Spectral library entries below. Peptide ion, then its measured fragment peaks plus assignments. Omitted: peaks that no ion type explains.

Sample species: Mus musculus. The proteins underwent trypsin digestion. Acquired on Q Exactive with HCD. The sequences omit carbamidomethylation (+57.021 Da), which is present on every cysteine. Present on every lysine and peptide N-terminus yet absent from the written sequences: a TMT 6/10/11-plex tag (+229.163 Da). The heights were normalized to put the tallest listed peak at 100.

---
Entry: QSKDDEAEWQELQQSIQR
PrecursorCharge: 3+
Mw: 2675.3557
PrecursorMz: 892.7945
mz_values: [101.072,158.093,159.092,175.119,230.170,242.150,286.151,303.178,330.235,358.229,401.764,445.262,459.277,503.294,516.791,581.312,616.830,631.353,681.352,742.386,759.413,774.390,838.420,872.498,887.116,902.943,959.486,1001.538,1032.576,1112.574,1113.574,1129.597,1130.601,1215.630,1315.680,1644.792,1645.809]
intensity_values: [5,6,13,28,61,6,8,8,10,15,5,5,49,13,100,30,20,10,49,6,17,13,17,24,8,16,5,18,6,5,5,10,10,5,10,5,5]
assignment: ["immonium Q","y_1-NH3","immonium W","y_1","tag ion","internal LQ","y_2-NH3","y_2","a_1","b_1","b_3²⁺","b_2","b_4²⁺","y_4","b_5²⁺","b_6²⁺","b_7²⁺","y_5","b_8²⁺","y_6-NH3","y_6","b_9²⁺","b_10²⁺","y_7","precursor-NH3³⁺","b_11²⁺","b_12²⁺","y_8","b_5","y_9-NH3","y_9-NH3 isotope","y_9","y_9 isotope","b_7-NH3","y_10","y_13","y_13 isotope"]
Posterior probability: 0.99

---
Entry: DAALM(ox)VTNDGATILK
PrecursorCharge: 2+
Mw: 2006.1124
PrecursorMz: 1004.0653
mz_values: [230.078,230.170,317.202,345.197,359.250,376.276,388.240,416.235,459.277,469.261,487.272,489.360,572.362,600.356,602.444,683.393,703.491,747.391,774.527,782.462,813.541,831.551,846.462,883.511,946.581,972.064,972.566,997.556,1060.622,1112.580,1161.668,1240.633,1260.738,1341.683,1343.776,1456.865]
intensity_values: [3,60,6,61,2,68,22,56,19,2,100,47,15,59,18,50,14,15,4,16,3,44,5,6,4,26,40,3,10,13,10,3,6,3,9,3]
assignment: ["internal ND","tag ion","a_1","b_1","y_1-NH3","y_1","a_2","b_2","a_3","b_3-H2O","b_3","y_2","a_4","b_4","y_3","b_5-CH4SO","y_4","b_5","y_5","b_6-CH4SO","y_6-H2O","y_6","b_6","b_7-CH4SO","y_7","precursor-CH4SO²⁺","precursor-CH4SO²⁺ isotope","b_8-CH4SO","y_8","b_9-CH4SO","y_9","b_11-CH4SO","y_10","b_12-CH4SO","y_11-CH4SO","y_12-CH4SO"]
Posterior probability: 0.99